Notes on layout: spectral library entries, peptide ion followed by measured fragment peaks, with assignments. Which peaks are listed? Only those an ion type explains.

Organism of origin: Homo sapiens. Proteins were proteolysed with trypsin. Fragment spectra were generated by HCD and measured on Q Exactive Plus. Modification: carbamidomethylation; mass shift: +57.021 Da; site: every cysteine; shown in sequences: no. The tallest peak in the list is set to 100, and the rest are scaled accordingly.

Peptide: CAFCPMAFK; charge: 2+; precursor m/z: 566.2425
120.081	100	imm F
129.102	41	y1-H2O
130.087	22	y1-NH3
133.042	33	a1
147.113	26	y1
204.081	91	a2
232.075	49	b2
365.221	16	y3
379.147	22	b3
593.311	74	y5
753.347	37	y6
900.411	63	y7
971.445	21	y8
ID confidence: firm, 99%